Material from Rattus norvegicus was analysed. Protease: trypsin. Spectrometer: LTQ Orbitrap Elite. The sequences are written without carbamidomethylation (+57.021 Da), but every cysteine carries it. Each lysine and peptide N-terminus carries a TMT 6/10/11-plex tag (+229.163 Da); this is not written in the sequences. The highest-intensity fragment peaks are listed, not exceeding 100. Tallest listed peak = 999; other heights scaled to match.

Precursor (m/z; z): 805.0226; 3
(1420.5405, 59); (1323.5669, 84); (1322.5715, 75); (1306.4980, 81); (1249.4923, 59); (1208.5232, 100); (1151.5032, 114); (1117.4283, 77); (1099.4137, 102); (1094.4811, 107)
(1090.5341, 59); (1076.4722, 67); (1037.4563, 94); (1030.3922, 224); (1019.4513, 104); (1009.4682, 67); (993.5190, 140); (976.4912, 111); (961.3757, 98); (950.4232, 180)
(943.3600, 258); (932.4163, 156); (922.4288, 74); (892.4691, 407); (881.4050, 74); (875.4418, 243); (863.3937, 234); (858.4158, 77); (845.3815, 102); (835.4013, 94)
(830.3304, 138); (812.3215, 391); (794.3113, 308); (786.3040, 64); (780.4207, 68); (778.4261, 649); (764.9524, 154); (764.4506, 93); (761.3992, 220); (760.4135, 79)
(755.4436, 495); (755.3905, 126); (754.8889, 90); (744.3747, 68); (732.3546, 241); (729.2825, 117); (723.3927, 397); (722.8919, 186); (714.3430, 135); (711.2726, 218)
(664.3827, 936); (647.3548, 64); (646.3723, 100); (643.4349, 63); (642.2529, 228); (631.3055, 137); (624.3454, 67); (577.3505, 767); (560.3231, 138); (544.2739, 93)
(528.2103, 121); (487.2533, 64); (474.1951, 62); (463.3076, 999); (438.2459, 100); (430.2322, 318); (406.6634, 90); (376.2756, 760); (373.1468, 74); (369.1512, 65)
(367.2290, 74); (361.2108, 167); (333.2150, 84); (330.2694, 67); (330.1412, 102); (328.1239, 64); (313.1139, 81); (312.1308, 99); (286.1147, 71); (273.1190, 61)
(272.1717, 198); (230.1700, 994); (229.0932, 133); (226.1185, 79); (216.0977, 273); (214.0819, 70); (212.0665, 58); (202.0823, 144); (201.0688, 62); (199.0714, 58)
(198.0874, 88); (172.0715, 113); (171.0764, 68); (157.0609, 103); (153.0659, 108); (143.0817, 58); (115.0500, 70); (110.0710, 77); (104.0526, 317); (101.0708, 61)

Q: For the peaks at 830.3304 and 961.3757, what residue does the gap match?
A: The step is 131.0453; methionine (M) has residue mass 131.0405 and matches it.

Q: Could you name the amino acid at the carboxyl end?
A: Lysine, i.e. K.

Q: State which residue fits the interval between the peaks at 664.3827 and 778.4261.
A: It works out to 114.0434, which fits asparagine (N) (residue mass 114.0429).

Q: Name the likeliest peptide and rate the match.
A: MS(ph)GGSTMSSGGGNTNNSNSK
P(correct): 99%

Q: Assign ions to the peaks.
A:
* 104.0526 = imm(M)
* 115.0500 = internal-GG
* 172.0715 = internal-GN
* 198.0874 = internal-NT-H2O
* 202.0823 = internal-NS
* 216.0977 = internal-NT
* 229.0932 = internal-NN
* 230.1700 = intact tag
* 273.1190 = internal-GNT
* 286.1147 = internal-GGGN
* 312.1308 = internal-NTN-H2O
* 330.1412 = internal-NTN
* 333.2150 = a1
* 361.2108 = b1
* 376.2756 = y1
* 430.2322 = b2-H3PO4
* 463.3076 = y2
* 487.2533 = b3-H3PO4
* 528.2103 = b2
* 544.2739 = b4-H3PO4
* 560.3231 = y3-NH3
* 577.3505 = y3
* 631.3055 = b5-H3PO4
* 642.2529 = b4
* 646.3723 = y4-H2O
* 647.3548 = y4-NH3
* 664.3827 = y4
* 711.2726 = b5-H2O
* 729.2825 = b5
* 732.3546 = b6-H3PO4
* 760.4135 = y5-H2O
* 761.3992 = y5-NH3
* 778.4261 = y5
* 812.3215 = b6-H2O
* 830.3304 = b6
* 863.3937 = b7-H3PO4
* 875.4418 = y6-NH3
* 892.4691 = y6
* 943.3600 = b7-H2O
* 950.4232 = b8-H3PO4
* 961.3757 = b7
* 976.4912 = y7-NH3
* 993.5190 = y7
* 1030.3922 = b8-H2O
* 1037.4563 = b9-H3PO4
* 1090.5341 = y8-NH3
* 1094.4811 = b10-H3PO4
* 1117.4283 = b9-H2O
* 1151.5032 = b11-H3PO4
* 1208.5232 = b12-H3PO4
* 1306.4980 = b12
* 1322.5715 = b13-H3PO4
* 1323.5669 = b13-H3PO4 13C
* 1420.5405 = b13

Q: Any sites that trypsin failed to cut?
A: There are none.

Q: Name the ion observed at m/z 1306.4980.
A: The ion observed at m/z 1306.4980 is b12. It represents the first 12 residues (MSGGSTMSSGGG), charge 1+.

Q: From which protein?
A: Ldb1 protein (Ldb1, B2RYF3), residues 359 to 378.

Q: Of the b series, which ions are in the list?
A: b1, b2, b4, b5, b6, b7, b12 and b13.